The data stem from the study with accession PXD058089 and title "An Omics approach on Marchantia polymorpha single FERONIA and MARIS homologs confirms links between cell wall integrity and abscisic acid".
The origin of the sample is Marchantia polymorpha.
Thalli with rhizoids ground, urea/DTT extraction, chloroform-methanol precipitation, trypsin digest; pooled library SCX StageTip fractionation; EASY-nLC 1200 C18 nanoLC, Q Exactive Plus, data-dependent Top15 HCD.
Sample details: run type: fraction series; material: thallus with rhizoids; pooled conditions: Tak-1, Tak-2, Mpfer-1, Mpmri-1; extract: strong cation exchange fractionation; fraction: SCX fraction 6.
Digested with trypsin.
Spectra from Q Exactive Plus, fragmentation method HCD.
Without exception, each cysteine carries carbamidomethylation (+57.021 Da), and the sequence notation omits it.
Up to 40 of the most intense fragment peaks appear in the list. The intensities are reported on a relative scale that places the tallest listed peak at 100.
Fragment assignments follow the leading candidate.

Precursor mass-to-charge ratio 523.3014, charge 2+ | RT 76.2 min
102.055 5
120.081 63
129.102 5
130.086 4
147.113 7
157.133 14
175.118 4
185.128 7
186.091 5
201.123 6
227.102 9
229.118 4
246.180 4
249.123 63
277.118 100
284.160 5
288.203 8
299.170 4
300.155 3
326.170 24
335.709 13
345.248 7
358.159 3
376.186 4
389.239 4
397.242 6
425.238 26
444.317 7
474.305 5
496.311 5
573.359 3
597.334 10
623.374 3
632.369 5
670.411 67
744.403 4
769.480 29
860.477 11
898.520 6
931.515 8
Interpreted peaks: 147.113 (y1) | 246.180 (y2) | 345.248 (y3) | 444.317 (y4) | 573.359 (y5) | 670.411 (y6) | 335.709 (y6++) | 769.480 (y7) | 898.520 (y8) | 277.118 (b2) | 376.186 (b3) | 129.102 (y1-H2O) | 130.086 (y1-NH3) | 249.123 (a2) | 201.123 (EV-CO internal) | 227.102 (PE internal) | 229.118 (EV internal) | 326.170 (EVP internal) | 425.238 (VPEV internal) | 102.055 (imm E) | 120.081 (imm F)
Hits:
  FEVPEVVVK	0.99
Modified residues: none | Cleavages seen: 8 of 8 | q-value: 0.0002 | From protein: Probable glucan 1,3-alpha-glucosidase (AXG93_2139s1020, A0A176WKH6) | Observed mass: 1044.588 Da